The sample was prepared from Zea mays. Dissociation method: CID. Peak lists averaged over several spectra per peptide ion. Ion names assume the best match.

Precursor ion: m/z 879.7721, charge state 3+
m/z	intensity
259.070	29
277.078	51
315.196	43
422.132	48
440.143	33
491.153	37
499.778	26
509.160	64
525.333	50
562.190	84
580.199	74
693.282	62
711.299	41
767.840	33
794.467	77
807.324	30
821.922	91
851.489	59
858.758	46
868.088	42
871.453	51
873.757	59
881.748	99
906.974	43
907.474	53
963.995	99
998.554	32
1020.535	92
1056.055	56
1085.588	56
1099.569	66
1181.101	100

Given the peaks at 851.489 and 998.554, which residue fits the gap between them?
The interval measures 147.065 and matches phenylalanine (F), residue mass 147.068.

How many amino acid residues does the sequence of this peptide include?
Residue count: 25.

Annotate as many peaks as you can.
{"y3 +PAK": 315.20, "y5 +PI": 525.33, "y8 +PTA": 794.47, "y9 +G": 851.49, "y10 +F": 998.55, "y10++": 499.78, "y11 +S": 1085.59, "y16++": 821.92, "y17++ +V": 871.45, "y18++ +A": 906.97, "y19++ +N": 964.00, "y20++ +L": 1020.54, "y21++ +A": 1056.06, "y22++ +S": 1099.57, "y23++ +Y": 1181.10, "b2 +EM(ox)": 277.08, "b3 +Y": 440.14, "b6 +SAL": 711.30, "b2-H2O": 259.07, "b3-H2O": 422.13, "b4-H2O": 509.16, "b5-H2O": 580.20, "b6-H2O": 693.28, "b7-H2O": 807.32, "b14-H2O++": 767.84, "precursor-H2O+++": 873.76, "y18++ iso1": 907.47}

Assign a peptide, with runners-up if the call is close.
{"EM(ox)YSALNAVSGHYISFGPTAPIPAK": "secure, 99%"}

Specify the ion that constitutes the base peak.
The m/z 1181.101 peak is y23++, meaning the last 23 residues (YSALNAVSGHYISFGPTAPIPAK), charge 2+.